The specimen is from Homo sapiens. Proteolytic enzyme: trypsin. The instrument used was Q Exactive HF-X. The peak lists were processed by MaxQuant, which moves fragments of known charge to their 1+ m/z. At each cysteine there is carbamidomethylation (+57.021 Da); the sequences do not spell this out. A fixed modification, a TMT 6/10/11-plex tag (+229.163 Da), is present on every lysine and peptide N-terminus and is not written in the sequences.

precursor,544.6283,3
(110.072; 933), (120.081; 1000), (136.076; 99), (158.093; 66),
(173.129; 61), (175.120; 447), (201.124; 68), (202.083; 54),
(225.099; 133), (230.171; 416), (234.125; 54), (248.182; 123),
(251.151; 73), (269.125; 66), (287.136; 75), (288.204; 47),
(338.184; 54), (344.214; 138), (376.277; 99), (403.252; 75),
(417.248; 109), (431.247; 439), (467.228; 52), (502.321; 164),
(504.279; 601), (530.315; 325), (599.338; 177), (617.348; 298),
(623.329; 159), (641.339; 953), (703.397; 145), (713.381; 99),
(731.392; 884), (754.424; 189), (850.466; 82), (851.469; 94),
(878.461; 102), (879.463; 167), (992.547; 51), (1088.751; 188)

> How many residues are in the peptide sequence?
It has 12 residues.

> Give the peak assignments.
- immonium H, 110.072
- immonium F, 120.081
- y(1)-NH3+, 158.093
- internal-SL-CO, 173.129
- y(1)+, 175.120
- internal-SL, 201.124
- internal-SN, 202.083
- internal-HS, 225.099
- intact tag, 230.171
- internal-LH, 251.151
- y(2)-NH3+, 287.136
- internal-LHS, 338.184
- b(1)+, 344.214
- a(2)+, 403.252
- y(3)+, 417.248
- b(2)+, 431.247
- internal-HSLE, 467.228
- a(3)+, 502.321
- y(4)+, 504.279
- b(3)+, 530.315
- b(4)-H2O+, 599.338
- b(4)+, 617.348
- y(5)-H2O+, 623.329
- y(5)+, 641.339
- a(5)+, 703.397
- b(5)-H2O+, 713.381
- b(5)+, 731.392
- y(6)+, 754.424
- a(6)+, 850.466
- b(6)+, 878.461

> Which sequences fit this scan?
NSVSNFLHSLER - 0.99

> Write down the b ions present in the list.
b1, b2, b3, b4, b5 and b6.

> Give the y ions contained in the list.
y1, y3, y4, y5 and y6.

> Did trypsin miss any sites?
Missed cleavages: none.

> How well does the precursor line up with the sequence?
0.0 ppm, based on a calculated m/z of 544.6283.